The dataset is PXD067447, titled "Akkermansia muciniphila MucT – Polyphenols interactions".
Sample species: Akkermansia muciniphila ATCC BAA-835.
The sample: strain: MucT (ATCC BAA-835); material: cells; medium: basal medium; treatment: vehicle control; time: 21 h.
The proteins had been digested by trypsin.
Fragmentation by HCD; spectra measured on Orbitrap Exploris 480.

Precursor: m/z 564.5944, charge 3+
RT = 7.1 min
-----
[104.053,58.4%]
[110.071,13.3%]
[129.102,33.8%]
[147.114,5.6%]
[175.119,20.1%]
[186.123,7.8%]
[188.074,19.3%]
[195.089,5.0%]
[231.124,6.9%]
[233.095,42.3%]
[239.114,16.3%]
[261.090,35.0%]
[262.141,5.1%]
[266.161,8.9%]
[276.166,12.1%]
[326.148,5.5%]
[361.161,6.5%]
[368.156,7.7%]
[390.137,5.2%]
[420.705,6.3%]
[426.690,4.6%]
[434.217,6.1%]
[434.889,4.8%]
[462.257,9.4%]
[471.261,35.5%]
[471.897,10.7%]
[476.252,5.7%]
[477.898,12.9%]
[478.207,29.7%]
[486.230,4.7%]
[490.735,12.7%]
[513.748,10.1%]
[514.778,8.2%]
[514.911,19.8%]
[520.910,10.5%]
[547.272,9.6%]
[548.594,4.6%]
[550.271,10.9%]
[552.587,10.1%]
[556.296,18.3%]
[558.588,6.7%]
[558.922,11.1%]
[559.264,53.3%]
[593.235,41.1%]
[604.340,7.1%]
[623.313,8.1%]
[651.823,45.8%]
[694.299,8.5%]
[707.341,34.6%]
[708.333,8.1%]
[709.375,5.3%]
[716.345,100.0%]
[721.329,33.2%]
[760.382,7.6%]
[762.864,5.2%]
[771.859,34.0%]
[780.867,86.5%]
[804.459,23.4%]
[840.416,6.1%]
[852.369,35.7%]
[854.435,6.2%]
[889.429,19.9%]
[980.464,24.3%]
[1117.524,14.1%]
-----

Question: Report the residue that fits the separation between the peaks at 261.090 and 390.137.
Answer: The step is 129.047; glutamate (E) has residue mass 129.043 and matches it.

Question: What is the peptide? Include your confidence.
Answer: MEEGKHKMKDACER (99%)

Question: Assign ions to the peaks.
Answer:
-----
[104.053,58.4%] immonium M
[110.071,13.3%] immonium H
[129.102,33.8%] n/a
[147.114,5.6%] n/a
[175.119,20.1%] y1
[186.123,7.8%] GK internal
[188.074,19.3%] n/a
[195.089,5.0%] n/a
[231.124,6.9%] n/a
[233.095,42.3%] a2
[239.114,16.3%] n/a
[261.090,35.0%] b2
[262.141,5.1%] n/a
[266.161,8.9%] KH internal
[276.166,12.1%] n/a
[326.148,5.5%] n/a
[361.161,6.5%] n/a
[368.156,7.7%] n/a
[390.137,5.2%] b3
[420.705,6.3%] b7 2+
[426.690,4.6%] y7 2+
[434.217,6.1%] n/a
[434.889,4.8%] n/a
[462.257,9.4%] n/a
[471.261,35.5%] n/a
[471.897,10.7%] n/a
[476.252,5.7%] n/a
[477.898,12.9%] y12 3+
[478.207,29.7%] y4
[486.230,4.7%] b8 2+
[490.735,12.7%] y8 2+
[513.748,10.1%] n/a
[514.778,8.2%] n/a
[514.911,19.8%] n/a
[520.910,10.5%] y13 3+
[547.272,9.6%] n/a
[548.594,4.6%] n/a
[550.271,10.9%] b9 2+
[552.587,10.1%] n/a
[556.296,18.3%] n/a
[558.588,6.7%] prec-H2O 3+
[558.922,11.1%] prec-NH3 3+
[559.264,53.3%] y9 2+
[593.235,41.1%] y5
[604.340,7.1%] n/a
[623.313,8.1%] y10 2+
[651.823,45.8%] y11 2+
[694.299,8.5%] b6-H2O
[707.341,34.6%] y12-H2O 2+
[708.333,8.1%] n/a
[709.375,5.3%] n/a
[716.345,100.0%] y12 2+
[721.329,33.2%] y6
[760.382,7.6%] n/a
[762.864,5.2%] n/a
[771.859,34.0%] y13-H2O 2+
[780.867,86.5%] y13 2+
[804.459,23.4%] n/a
[840.416,6.1%] n/a
[852.369,35.7%] y7
[854.435,6.2%] n/a
[889.429,19.9%] n/a
[980.464,24.3%] y8
[1117.524,14.1%] y9
-----